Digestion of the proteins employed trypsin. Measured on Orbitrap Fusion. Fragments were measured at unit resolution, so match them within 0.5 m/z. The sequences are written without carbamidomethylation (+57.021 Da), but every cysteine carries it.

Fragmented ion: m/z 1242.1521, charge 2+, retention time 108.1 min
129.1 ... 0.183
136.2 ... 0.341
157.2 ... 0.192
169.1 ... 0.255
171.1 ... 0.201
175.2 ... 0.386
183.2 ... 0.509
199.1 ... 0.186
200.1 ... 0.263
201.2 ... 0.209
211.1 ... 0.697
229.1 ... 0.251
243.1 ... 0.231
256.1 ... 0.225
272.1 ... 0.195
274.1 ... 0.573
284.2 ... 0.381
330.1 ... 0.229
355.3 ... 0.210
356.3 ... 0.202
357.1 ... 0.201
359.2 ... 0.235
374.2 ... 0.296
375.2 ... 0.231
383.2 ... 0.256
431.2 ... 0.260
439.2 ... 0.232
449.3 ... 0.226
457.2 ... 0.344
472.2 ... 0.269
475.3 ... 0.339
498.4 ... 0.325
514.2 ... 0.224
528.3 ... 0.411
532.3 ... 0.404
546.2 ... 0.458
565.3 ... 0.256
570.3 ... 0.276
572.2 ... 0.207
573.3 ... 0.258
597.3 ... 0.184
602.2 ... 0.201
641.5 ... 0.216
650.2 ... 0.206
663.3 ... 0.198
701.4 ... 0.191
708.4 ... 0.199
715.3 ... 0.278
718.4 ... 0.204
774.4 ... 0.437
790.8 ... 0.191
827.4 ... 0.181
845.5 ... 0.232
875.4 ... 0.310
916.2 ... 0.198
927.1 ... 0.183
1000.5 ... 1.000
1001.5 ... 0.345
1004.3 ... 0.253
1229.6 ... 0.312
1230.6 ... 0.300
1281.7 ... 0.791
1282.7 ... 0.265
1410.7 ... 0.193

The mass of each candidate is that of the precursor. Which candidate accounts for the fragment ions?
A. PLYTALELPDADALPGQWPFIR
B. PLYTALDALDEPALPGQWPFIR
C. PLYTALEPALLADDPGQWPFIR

PLYTALDALDEPALPGQWPFIR, option B. Matches among the b and y ions: 9 for A, 13 for B and 9 for C.

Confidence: high, 99%
Ion assignments: y1 = 175.2, y4 = 532.3, y5 = 718.4, y8 = 1000.5, y11 = 1281.7, y12 = 1410.7, b2 = 211.1, b3 = 374.2, b4 = 475.3, b5 = 546.2, b7 = 774.4, b8 = 845.5, y1-H2O = 157.2, y5-NH3 = 701.4, b4-H2O = 457.2, b5-H2O = 528.3, b8-H2O = 827.4, a2 = 183.2, y11 2+ or b6-H2O = 641.5, imm(Y) = 136.2, y8 iso1 = 1001.5, y11 iso1 = 1282.7